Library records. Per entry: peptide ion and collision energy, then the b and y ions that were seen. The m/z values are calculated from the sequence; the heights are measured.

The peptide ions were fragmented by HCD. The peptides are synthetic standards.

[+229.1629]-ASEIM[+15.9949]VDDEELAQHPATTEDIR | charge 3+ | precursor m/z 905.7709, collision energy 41
[
175.119|19% y1
288.203|100% y2
301.207|10% b1
388.239|6% b2
403.230|5% y3
517.282|31% b3
630.366|43% b4
734.368|6% y6
777.401|24% b5
805.405|8% y7
876.470|8% b6
902.458|80% y8
991.497|6% b7
1039.517|13% y9
1106.524|7% b8
1167.575|4% y10
1235.566|2% b9
1238.612|7% y11
1364.609|8% b10
]

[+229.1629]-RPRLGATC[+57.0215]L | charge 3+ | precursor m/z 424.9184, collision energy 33
[
132.102|91% y1
193.639|17% b1^2+
292.133|41% y2
320.216|11% b3^2+
376.758|2% b4^2+
386.271|9% b1
393.180|2% y3
405.269|11% b5^2+
440.788|46% b6^2+
491.311|100% b7^2+
571.327|20% b8^2+
887.477|4% y8
]

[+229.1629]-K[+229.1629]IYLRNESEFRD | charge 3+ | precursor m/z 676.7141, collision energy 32
[
134.045|5% y1
290.146|4% y2
294.218|9% b1^2+
350.760|8% b2^2+
432.291|11% b3^2+
437.214|99% y3
488.833|5% b4^2+
526.741|2% y8^2+
566.257|3% y4
566.884|18% b5^2+
587.428|9% b1
623.905|6% b6^2+
653.289|20% y5
688.427|32% b7^2+
721.357|4% y11^2+
731.943|9% b8^2+
782.332|4% y6
796.464|100% b9^2+
869.998|15% b10^2+
896.374|12% y7
]

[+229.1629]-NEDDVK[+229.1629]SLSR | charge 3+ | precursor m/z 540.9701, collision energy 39
[
175.119|35% y1
344.213|10% b1
459.800|100% y6^2+
462.267|5% y4
473.256|10% b2
517.314|55% y7^2+
574.827|10% y8^2+
580.322|35% b6^2+
588.283|30% b3
623.838|30% b7^2+
639.349|5% y9^2+
680.380|15% b8^2+
703.310|55% b4
723.896|35% b9^2+
]

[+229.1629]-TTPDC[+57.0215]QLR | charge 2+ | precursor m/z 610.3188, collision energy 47
[
175.119|83% y1
288.203|13% y2
331.218|46% b1
416.262|8% y3
432.266|70% b2
576.292|100% y4
644.345|80% b4
691.319|7% y5
788.372|27% y6
804.376|12% b5
889.420|4% y7
932.435|6% b6
]

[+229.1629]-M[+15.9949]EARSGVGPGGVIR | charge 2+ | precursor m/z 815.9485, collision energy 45
[
175.119|100% y1
288.203|8% y2
328.198|2% y7^2+
387.271|2% y3
444.293|5% y4
501.314|4% y5
527.809|2% y11^2+
563.328|24% y12^2+
598.367|14% y6
627.849|6% y13^2+
655.389|29% y7
754.457|14% y8
811.478|30% y9
898.510|30% y10
1254.691|5% y13
]

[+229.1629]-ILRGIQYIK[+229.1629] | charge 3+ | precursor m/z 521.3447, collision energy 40
[
245.184|2% y2^2+
306.723|13% b3^2+
326.715|11% y3^2+
335.234|5% b4^2+
343.254|23% b1
376.276|68% y1
391.776|2% b5^2+
455.805|20% b6^2+
456.338|14% b2
489.360|49% y2
537.337|18% b7^2+
553.848|2% y7^2+
593.879|8% b8^2+
610.390|11% y8^2+
612.439|2% b3
652.423|100% y3
780.482|17% y4
782.545|6% b5
893.566|20% y5
910.604|8% b6
950.587|12% y6
1073.667|10% b7
1186.751|5% b8
]

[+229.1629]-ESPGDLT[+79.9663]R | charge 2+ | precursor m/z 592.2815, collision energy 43
[
175.119|60% y1
359.213|61% b1
446.245|56% b2
543.298|100% b3
600.319|16% b4
715.346|100% b5
828.430|5% b6
]

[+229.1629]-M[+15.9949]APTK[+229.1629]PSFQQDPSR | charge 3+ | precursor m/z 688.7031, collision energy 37
[
175.119|14% y1
359.204|100% y3
377.206|4% b1
448.243|2% b2
502.304|5% b5^2+
709.883|3% y10^2+
730.348|1% y6
731.910|1% b9^2+
808.933|9% y12^2+
844.452|8% y13^2+
853.453|13% b11^2+
877.416|1% y7
1061.501|8% y9
]

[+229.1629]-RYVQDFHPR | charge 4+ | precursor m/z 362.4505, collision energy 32
[
136.589|2% y2^2+
175.119|30% y1
193.639|3% b1^2+
205.119|8% y3^2+
272.172|63% y2
275.171|2% b2^2+
278.653|3% y4^2+
324.705|4% b3^2+
386.271|1% b1
388.734|12% b4^2+
409.231|8% y3
446.248|100% b5^2+
519.782|4% b6^2+
556.299|2% y4
648.403|3% b3
671.326|1% y5
776.462|2% b4
891.489|4% b5
]